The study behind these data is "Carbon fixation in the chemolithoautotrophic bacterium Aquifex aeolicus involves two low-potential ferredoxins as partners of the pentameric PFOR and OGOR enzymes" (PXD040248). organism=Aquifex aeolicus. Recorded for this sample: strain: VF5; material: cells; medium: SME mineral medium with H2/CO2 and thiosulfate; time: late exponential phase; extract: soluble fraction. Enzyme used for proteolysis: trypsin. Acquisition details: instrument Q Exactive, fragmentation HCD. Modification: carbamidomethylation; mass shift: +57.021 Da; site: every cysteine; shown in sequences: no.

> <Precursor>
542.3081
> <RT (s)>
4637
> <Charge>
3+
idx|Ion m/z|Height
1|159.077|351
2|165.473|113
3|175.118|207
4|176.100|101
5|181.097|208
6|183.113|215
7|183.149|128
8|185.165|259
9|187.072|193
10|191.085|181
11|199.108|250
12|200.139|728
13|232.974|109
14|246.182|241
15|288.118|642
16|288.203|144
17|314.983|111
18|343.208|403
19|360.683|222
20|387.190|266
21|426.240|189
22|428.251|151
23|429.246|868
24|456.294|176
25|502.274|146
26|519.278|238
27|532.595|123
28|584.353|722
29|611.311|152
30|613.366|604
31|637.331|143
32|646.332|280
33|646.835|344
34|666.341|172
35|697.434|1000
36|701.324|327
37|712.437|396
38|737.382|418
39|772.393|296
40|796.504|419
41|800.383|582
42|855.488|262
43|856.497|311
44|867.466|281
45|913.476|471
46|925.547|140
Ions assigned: y4 429.246; y2-18 200.139; y6 613.366; b8 800.383; b9 913.476; b3 343.208; y7 712.437; b7 701.324; a8 772.393
Match: SVREGDGVIVALPNAK
Confidence: 90%
Mods: none
Elemental formula: C70H121N21O23
Calculated monoisotopic mass: 1623.8944 Da
Error: +4.9 ppm
Bonds covered: 6 of 15
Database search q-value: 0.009
Species: Aquifex aeolicus
Observed mass: 1623.902 Da
Residues whose order the peaks leave open: S1-R3, E4-G7, A11-L12, P13-K16